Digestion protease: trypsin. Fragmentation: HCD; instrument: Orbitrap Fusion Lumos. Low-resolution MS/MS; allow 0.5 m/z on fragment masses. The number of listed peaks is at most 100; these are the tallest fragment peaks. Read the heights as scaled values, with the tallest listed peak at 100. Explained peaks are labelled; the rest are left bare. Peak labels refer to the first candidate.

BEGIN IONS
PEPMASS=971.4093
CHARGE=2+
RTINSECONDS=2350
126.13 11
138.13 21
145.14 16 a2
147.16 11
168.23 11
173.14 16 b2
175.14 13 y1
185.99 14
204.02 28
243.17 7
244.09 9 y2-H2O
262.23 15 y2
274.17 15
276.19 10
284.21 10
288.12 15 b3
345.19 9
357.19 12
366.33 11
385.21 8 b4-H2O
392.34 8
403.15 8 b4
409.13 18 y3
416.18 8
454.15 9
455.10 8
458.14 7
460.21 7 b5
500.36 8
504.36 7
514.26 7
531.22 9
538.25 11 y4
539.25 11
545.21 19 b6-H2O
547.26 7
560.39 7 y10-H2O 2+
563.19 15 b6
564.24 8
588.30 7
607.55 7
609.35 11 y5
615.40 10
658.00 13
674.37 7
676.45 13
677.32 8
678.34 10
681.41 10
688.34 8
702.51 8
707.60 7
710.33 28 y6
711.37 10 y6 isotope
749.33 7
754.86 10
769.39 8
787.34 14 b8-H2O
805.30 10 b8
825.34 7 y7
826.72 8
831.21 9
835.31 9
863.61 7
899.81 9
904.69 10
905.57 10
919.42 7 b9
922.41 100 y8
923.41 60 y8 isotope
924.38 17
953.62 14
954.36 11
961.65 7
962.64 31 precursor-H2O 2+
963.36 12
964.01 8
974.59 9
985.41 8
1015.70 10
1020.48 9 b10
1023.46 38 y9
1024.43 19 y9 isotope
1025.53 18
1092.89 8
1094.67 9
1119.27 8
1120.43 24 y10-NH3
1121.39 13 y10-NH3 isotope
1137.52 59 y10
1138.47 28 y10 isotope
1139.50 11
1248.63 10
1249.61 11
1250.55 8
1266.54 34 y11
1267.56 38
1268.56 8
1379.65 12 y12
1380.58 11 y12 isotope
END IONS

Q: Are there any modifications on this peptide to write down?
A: No, none to report.

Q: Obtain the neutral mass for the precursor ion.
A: The calculation (m/z − 1.00728) × 2 returns 1940.804 Da.

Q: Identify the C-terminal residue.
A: Arginine, R.

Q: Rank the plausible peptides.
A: TADDGCLENTPDTAEFSR
Reliability: 0.99

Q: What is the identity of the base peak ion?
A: You are looking at y8 at m/z 922.41, which corresponds to the last 8 residues (PDTAEFSR), charge 1+.